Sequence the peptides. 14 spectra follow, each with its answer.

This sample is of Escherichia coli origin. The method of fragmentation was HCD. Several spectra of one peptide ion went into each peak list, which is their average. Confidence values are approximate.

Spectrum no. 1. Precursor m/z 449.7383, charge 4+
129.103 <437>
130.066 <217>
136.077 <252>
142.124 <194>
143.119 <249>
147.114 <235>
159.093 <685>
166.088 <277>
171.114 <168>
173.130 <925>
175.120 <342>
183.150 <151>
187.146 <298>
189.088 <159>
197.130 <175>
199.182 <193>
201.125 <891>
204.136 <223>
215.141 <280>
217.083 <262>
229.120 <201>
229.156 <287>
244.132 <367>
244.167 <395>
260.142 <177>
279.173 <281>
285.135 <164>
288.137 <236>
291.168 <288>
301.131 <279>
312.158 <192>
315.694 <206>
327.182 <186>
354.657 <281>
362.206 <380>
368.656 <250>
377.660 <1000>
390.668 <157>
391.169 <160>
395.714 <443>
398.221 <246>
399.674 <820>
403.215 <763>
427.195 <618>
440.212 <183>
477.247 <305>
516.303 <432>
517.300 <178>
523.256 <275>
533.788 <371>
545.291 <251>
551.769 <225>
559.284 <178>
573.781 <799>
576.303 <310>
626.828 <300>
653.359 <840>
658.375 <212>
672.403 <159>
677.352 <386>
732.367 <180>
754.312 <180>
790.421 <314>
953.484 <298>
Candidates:
- LTDITWLYHHLPMR (0.99)
Bonds covered: 10 of 13
Ions assigned:
imm Y: 136.077
imm W: 159.093
y1: 175.120
a2: 187.146
b2-18: 197.130
b2: 215.141
b3-18: 312.158
y5^2+: 327.182
y6^2+: 395.714
y3: 403.215
y7^2+: 477.247
y4: 516.303
y4 isotope: 517.300
y8^2+: 533.788
y9^2+: 626.828
y5: 653.359
y10^2+: 677.352
y6: 790.421
y7: 953.484

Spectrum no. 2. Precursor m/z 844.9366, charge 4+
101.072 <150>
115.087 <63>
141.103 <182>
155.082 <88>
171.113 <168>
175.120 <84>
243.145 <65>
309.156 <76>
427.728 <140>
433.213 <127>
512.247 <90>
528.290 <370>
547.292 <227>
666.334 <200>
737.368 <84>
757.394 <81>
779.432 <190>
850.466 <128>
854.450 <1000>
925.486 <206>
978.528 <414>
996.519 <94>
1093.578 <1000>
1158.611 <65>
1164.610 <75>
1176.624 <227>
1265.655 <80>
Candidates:
- LPEPATGIAQPTPQQPATGNAATAPAAPTQPAANR (0.90)
Bonds covered: 13 of 34
Ions assigned:
imm Q: 101.072
int GI: 171.113
y1: 175.120
y8^2+: 427.728
int PATGNA: 512.247
y5: 528.290
y11^2+: 547.292
y7: 757.394
b8: 779.432
b9: 850.466
y8: 854.450
y9: 925.486
b10: 978.528
y10: 996.519
y11: 1093.578
b12-18: 1158.611
y12: 1164.610
b12: 1176.624
y13: 1265.655

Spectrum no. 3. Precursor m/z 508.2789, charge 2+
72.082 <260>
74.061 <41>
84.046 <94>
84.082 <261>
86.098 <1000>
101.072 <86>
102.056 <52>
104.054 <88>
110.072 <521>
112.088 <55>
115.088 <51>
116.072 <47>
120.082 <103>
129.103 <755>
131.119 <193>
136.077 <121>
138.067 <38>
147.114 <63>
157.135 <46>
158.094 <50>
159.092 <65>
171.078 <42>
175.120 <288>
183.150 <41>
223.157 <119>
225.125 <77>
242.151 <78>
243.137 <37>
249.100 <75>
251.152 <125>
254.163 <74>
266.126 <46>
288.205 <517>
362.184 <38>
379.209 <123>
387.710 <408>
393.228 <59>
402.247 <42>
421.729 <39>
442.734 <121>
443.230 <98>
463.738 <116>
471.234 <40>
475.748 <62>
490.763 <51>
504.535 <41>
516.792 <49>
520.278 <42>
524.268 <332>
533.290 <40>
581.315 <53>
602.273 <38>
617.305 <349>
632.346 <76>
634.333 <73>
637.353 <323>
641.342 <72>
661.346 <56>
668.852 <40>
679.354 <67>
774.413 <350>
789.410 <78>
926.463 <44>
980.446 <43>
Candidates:
- LQHIMFAR (0.99)
Bonds covered: 5 of 7
Ions assigned:
imm Q-17: 84.046
imm L/I: 86.098
imm Q: 101.072
imm M: 104.054
imm H: 110.072
imm R-17: 112.088
imm F: 120.082
y1-17: 158.094
y1: 175.120
int HI-28: 223.157
b2-17: 225.125
b2: 242.151
int HI: 251.152
int QH: 266.126
b3-17: 362.184
b3: 379.209
y6^2+: 387.710
y3: 393.228
y7-17^2+: 443.230
y4: 524.268
y5: 637.353
y6: 774.413

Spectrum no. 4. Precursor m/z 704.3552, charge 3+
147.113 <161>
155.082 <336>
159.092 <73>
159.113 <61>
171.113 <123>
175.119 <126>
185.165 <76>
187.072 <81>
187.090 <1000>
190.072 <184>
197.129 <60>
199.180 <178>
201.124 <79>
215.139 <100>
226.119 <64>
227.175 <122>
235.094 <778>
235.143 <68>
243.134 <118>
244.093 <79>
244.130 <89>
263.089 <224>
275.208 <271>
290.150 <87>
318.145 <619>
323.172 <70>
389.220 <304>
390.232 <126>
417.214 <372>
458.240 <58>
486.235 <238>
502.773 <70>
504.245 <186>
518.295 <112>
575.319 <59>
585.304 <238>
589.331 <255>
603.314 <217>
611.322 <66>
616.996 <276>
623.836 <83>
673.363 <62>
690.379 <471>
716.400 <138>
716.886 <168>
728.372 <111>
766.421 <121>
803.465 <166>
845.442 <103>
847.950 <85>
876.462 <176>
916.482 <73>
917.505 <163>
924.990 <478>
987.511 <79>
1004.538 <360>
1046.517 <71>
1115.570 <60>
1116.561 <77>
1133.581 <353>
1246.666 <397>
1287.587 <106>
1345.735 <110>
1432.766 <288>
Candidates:
- MMPGYVSVLESNLTAQDKK (0.99)
Bonds covered: 17 of 18
Ions assigned:
y1: 147.113
int PG: 155.082
int LT-18: 197.129
int LT: 215.139
a2: 235.094
int LE: 243.134
int QD: 244.093
int DK: 244.130
b2: 263.089
y2: 275.208
int PGY: 318.145
y3: 390.232
int PGYV: 417.214
y9^2+: 502.773
int PGYVS: 504.245
y4: 518.295
y5: 589.331
int PGYVSV: 603.314
y17^3+: 616.996
y11^2+: 623.836
y6: 690.379
y13^2+: 716.886
y14^2+: 766.421
y7: 803.465
y15^2+: 847.950
y16^2+: 876.462
y17-17^2+: 916.482
y8: 917.505
y17^2+: 924.990
y9-17: 987.511
y9: 1004.538
y10-18: 1115.570
y10-17: 1116.561
y10: 1133.581
y11: 1246.666
y12: 1345.735
y13: 1432.766

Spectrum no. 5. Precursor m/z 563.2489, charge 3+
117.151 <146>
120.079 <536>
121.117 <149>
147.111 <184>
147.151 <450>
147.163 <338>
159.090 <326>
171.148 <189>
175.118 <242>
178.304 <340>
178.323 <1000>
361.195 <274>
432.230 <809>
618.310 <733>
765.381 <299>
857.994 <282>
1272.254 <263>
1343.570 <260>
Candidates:
- MDFADTQNFWAWR (0.90)
Bonds covered: 5 of 12
Ions assigned:
imm F: 120.079
imm W: 159.090
y1: 175.118
y2: 361.195
y3: 432.230
y4: 618.310
y5: 765.381

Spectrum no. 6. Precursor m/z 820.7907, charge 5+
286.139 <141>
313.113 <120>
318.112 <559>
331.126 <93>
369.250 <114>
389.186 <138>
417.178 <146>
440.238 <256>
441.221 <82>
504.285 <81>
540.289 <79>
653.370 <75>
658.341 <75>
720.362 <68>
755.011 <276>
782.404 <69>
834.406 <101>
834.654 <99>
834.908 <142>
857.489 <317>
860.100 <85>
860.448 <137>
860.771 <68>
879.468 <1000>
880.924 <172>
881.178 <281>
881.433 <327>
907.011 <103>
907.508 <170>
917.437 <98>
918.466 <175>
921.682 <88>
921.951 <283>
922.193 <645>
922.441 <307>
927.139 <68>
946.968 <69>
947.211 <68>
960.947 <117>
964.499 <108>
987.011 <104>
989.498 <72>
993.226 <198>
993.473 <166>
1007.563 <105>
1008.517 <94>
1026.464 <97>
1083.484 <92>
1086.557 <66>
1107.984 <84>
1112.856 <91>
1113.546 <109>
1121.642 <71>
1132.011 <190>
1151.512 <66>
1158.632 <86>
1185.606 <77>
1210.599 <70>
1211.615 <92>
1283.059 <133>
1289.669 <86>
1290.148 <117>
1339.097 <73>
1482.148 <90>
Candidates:
- MGEVYWAEYQRDENGIWHGEETEAVLKPEIVHER (0.90)
Bonds covered: 9 of 33
Ions assigned:
int GEV: 286.139
b3: 318.112
a4: 389.186
b4: 417.178
y7^2+: 440.238
y3: 441.221
y8^2+: 504.285
y4: 540.289
y5: 653.370
y17^3+: 658.341
y18^3+: 720.362
y7: 879.468
y17^2+: 987.011
y8: 1007.563

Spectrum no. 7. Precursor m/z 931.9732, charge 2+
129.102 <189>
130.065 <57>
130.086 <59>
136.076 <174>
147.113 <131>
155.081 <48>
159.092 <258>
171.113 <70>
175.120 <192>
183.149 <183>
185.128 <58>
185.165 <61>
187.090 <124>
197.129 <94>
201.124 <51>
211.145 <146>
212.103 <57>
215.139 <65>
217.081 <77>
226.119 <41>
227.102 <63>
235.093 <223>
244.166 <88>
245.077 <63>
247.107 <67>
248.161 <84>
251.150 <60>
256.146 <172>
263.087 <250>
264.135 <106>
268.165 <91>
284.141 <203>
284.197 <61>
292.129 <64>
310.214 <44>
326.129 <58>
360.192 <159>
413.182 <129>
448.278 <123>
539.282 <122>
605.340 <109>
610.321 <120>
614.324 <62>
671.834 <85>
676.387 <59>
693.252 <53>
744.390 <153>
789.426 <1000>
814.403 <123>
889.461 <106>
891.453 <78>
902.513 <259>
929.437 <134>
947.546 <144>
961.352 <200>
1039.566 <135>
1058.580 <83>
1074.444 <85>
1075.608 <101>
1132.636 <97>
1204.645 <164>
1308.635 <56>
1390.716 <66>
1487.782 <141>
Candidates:
- MMLPWEQGTILDTSIK (0.99)
Bonds covered: 9 of 15
Ions assigned:
y1-18: 129.102
y1-17: 130.086
y1: 147.113
imm W: 159.092
a2: 235.093
b2-18: 245.077
b2: 263.087
int PWE: 413.182
y4: 448.278
y6: 676.387
y13^2+: 744.390
y9: 947.546
y10-17: 1058.580
y10: 1075.608
y11: 1204.645
y12: 1390.716
y13: 1487.782

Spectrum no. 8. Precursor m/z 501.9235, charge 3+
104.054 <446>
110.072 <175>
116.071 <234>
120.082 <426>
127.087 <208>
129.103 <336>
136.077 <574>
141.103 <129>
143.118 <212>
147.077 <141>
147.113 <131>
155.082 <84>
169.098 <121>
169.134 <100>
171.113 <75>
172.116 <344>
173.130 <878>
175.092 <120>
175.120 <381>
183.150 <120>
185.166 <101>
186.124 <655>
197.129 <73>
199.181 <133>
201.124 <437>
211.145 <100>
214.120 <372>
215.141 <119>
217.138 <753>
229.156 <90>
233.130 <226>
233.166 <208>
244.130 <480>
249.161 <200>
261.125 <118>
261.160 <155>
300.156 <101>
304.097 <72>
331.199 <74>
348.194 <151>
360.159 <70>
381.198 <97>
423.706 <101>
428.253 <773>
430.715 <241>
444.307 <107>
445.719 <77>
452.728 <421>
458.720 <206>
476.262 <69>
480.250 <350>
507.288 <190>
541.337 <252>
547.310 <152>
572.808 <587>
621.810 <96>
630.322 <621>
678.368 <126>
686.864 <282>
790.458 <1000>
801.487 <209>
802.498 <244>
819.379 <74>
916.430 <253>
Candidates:
- MLDMGFIHDIRR (0.99)
Bonds covered: 6 of 11
Ions assigned:
imm M: 104.054
imm H: 110.072
imm F: 120.082
y1: 175.120
a2: 217.138
int DMG: 304.097
b3: 360.159
y3: 444.307
y8^2+: 507.288
y9^2+: 572.808
y10-17^2+: 621.810
y10^2+: 630.322
y11^2+: 686.864

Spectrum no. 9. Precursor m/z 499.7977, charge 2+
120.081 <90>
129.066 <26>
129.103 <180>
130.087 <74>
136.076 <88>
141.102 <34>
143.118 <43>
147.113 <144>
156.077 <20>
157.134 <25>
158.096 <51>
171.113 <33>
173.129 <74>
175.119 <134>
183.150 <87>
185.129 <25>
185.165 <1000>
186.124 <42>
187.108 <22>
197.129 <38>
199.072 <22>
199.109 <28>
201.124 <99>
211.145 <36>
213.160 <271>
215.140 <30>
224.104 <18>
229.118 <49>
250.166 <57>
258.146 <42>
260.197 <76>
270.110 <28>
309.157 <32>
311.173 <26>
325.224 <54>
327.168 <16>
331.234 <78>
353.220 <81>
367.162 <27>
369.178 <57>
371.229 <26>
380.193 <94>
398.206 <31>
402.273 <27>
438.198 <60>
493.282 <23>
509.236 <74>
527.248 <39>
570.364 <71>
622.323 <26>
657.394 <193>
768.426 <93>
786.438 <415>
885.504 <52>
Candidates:
- LVESAPAALK (0.99)
Bonds covered: 9 of 9
Ions assigned:
y1-18: 129.103
y1-17: 130.087
y1: 147.113
int AL-28: 157.134
int AL: 185.129
a2: 185.165
int VE-28: 201.124
b2: 213.160
int VE: 229.118
y5^2+: 250.166
y2: 260.197
int APAA: 311.173
int SAPA: 327.168
y3: 331.234
int PAAL: 353.220
y4: 402.273
y6: 570.364
y7: 657.394
y8-18: 768.426
y8: 786.438
y9: 885.504

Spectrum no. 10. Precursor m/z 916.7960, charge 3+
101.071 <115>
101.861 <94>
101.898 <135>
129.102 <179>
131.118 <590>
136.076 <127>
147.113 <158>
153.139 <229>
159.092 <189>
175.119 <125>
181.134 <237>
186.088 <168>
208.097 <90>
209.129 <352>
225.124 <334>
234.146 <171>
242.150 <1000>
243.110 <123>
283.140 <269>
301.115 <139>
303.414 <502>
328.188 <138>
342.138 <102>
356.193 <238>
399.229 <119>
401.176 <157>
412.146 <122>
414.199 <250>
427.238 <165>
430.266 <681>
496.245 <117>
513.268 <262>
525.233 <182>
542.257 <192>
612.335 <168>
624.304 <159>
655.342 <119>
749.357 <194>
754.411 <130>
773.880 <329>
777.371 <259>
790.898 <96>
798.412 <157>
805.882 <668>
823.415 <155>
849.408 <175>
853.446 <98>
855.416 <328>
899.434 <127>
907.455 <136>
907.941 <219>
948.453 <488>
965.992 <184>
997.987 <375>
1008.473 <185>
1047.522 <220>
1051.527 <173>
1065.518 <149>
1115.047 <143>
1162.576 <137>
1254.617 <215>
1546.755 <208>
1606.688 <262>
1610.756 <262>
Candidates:
- LQNADLVVWVGPEM(ox)EAFM(ox)QKPVSK (0.99)
Bonds covered: 12 of 23
Ions assigned:
imm Q: 101.071
y1-18: 129.102
y1: 147.113
imm W: 159.092
int NA: 186.088
b2-17: 225.124
y2: 234.146
b2: 242.150
int QN: 243.110
int NAD: 301.115
int DLV: 328.188
b3: 356.193
int ADLV: 399.229
int NADL: 414.199
y4: 430.266
b5-17: 525.233
b5: 542.257
b6: 655.342
b7: 754.411
y14-64^2+: 773.880
y13^2+: 777.371
y21^3+: 798.412
y14^2+: 805.882
y15-64^2+: 823.415
y15^2+: 855.416
y16^2+: 948.453
y17-64^2+: 965.992
y17^2+: 997.987
y18^2+: 1047.522
y14-64: 1546.755
y14: 1610.756

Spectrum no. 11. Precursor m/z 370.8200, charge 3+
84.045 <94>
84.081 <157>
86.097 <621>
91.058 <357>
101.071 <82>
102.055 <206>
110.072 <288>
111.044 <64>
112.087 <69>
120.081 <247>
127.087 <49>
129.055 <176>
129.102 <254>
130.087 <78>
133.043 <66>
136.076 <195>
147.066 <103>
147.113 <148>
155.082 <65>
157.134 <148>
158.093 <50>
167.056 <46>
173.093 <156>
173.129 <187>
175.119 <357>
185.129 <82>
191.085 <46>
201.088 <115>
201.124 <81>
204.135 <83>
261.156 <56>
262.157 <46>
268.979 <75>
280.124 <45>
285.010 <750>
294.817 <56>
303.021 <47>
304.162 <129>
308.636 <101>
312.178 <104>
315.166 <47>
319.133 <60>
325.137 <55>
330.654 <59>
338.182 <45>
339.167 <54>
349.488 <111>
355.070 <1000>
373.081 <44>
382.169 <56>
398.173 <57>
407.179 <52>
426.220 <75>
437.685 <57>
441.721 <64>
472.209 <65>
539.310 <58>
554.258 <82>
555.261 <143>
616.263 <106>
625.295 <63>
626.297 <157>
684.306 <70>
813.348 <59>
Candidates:
- M(ox)AEFGSC(cam)HR (0.99)
Bonds covered: 6 of 8
Ions assigned:
imm E-18: 84.045
imm E: 102.055
imm H: 110.072
imm R-17: 112.087
imm F: 120.081
imm C(cam): 133.043
b2-64: 155.082
y1-17: 158.093
y1: 175.119
a2: 191.085
y4^2+: 280.124
y5^2+: 308.636
y2: 312.178
precursor-64^3+: 349.488
y6^2+: 382.169
y7-18^2+: 437.685
y3: 472.209
y5: 616.263

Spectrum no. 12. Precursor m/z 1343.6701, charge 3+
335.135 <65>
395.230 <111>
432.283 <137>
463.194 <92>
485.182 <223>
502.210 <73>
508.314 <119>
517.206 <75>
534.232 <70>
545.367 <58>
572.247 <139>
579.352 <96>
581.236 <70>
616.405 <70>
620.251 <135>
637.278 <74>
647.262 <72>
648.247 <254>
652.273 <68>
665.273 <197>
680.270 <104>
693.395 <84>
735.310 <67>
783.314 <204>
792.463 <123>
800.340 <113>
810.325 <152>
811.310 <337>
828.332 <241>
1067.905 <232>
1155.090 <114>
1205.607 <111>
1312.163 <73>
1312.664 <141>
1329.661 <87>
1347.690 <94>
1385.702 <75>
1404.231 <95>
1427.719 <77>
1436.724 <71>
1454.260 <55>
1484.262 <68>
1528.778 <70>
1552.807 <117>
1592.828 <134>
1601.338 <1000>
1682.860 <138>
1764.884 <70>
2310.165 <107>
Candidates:
- MAGAGNYYPPTVLANVTPEMTAFREEMFGPVAAITIAK (0.90)
Bonds covered: 11 of 37
Ions assigned:
int GNY: 335.135
int PPTV: 395.230
y4: 432.283
b6-17: 485.182
b6: 502.210
int PPTVL: 508.314
y5: 545.367
int PPTVLA: 579.352
y6: 616.405
a7: 637.278
b7-18: 647.262
b7-17: 648.247
b7: 665.273
a8: 800.340
b8-18: 810.325
b8-17: 811.310
b8: 828.332
y21^2+: 1155.090
y22^2+: 1205.607
y24^2+: 1312.163
y24^2+ isotope: 1312.664
y26^2+: 1404.231
y29^2+: 1552.807
y30-17^2+: 1592.828
y30^2+: 1601.338
y31^2+: 1682.860

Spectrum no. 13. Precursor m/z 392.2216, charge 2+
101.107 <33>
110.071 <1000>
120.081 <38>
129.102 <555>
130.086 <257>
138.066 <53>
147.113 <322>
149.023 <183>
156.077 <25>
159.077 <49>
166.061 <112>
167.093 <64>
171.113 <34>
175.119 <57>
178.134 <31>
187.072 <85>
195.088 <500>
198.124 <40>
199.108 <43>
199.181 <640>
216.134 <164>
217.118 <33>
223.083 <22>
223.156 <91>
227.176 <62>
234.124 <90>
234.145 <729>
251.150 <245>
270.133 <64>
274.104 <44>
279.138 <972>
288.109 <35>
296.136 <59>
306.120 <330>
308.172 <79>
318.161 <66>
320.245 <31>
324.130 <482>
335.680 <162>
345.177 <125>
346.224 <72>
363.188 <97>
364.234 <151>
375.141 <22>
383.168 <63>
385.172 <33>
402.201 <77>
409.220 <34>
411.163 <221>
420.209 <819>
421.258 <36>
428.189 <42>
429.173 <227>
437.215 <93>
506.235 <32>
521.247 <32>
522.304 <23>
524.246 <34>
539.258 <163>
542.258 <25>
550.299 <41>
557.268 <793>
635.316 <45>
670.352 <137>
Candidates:
- LLHGESK (0.99)
Bonds covered: 6 of 6
Ions assigned:
imm K: 101.107
imm H: 110.071
y1-18: 129.102
y1-17: 130.086
y1: 147.113
int GE-28: 159.077
int HG-28: 167.093
int GE: 187.072
int HG: 195.088
a2: 199.181
y2-18: 216.134
y2-17: 217.118
int LH-28: 223.156
b2: 227.176
y2: 234.145
int LH: 251.150
y5-18^2+: 270.133
int GES: 274.104
y5^2+: 279.138
int HGE-18: 306.120
int LHG: 308.172
int HGE: 324.130
y6^2+: 335.680
y3-18: 345.177
b3-18: 346.224
y3: 363.188
b3: 364.234
y4-18: 402.201
int HGES: 411.163
y4: 420.209
b4: 421.258
int LHGE: 437.215
a5: 522.304
y5-18: 539.258
b5: 550.299
y5: 557.268
y6: 670.352

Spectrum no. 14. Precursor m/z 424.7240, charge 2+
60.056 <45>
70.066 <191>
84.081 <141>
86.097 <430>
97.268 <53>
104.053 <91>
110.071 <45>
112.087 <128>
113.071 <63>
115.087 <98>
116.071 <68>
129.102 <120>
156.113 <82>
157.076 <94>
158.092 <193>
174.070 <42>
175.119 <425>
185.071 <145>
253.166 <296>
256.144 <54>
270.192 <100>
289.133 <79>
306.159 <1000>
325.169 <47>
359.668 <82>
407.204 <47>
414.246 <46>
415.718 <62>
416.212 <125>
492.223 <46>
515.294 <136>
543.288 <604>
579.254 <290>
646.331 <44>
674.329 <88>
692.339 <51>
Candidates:
- LRSGEMR (0.99)
Bonds covered: 5 of 6
Ions assigned:
imm L/I: 86.097
imm M: 104.053
imm R-17: 112.087
y1-17: 158.092
y1: 175.119
b2-17: 253.166
b2: 270.192
y2-17: 289.133
y2: 306.159
y6-17^2+: 359.668
b4: 414.246
precursor-18^2+: 415.718
precursor-17^2+: 416.212
y4: 492.223
a5: 515.294
b5: 543.288
y5: 579.254
a6: 646.331
b6: 674.329